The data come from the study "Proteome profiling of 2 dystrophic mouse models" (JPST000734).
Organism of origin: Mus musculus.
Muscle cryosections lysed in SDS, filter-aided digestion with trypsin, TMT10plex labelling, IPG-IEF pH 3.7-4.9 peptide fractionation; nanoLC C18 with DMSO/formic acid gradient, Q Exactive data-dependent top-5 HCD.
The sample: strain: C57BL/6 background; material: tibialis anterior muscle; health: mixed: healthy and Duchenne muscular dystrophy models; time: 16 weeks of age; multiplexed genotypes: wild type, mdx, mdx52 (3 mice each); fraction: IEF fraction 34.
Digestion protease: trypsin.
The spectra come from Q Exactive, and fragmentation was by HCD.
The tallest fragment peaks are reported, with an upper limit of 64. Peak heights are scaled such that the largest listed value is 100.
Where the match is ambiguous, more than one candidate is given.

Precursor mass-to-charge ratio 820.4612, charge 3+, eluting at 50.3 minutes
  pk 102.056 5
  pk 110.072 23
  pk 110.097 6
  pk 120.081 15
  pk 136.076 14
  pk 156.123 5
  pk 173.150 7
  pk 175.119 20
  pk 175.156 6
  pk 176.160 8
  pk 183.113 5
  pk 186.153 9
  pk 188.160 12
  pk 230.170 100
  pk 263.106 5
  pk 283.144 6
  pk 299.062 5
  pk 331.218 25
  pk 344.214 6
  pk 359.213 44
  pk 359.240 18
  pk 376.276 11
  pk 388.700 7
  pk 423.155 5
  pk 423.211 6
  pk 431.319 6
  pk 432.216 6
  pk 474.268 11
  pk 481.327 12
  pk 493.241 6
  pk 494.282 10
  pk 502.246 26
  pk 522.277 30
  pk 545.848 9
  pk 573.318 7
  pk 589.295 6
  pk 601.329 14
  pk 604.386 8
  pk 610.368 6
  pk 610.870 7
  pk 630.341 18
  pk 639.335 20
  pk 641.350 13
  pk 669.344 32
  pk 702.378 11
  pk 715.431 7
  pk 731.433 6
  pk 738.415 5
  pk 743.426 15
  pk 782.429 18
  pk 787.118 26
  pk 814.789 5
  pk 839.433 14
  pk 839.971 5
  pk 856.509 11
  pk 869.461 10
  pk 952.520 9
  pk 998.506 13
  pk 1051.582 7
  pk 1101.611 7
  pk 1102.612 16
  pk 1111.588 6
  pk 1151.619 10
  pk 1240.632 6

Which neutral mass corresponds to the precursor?
Applying (m/z − 1.00728) × 3 yields 2458.362 Da.

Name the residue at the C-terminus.
Lysine, written K.

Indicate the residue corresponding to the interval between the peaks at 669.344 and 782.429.
The gap comes to 113.085. The residue that fits is leucine or isoleucine (L/I), residue mass 113.084.

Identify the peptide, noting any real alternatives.
[TMT6plex]-EYFLSEIEEEK[TMT6plex]K[Succinyl]K[TMT6plex]
Match probability: 90%

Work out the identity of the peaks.
376.276 -> y(1); 604.386 -> y(2); 481.327 -> y(3)(2+); 545.848 -> y(4)(2+); 610.368 -> y(5)(2+); 731.433 -> y(7)(2+); 359.213 -> b(1); 522.277 -> b(2); 669.344 -> b(3); 782.429 -> b(4); 869.461 -> b(5); 998.506 -> b(6); 1111.588 -> b(7); 1240.632 -> b(8); 331.218 -> a(1); 494.282 -> a(2); 641.350 -> a(3); 814.789 -> parent-NH3(3+); 102.056 -> immonium E; 120.081 -> immonium F; 136.076 -> immonium Y; 230.170 -> tag ion; 610.870 -> y(5)(2+) iso1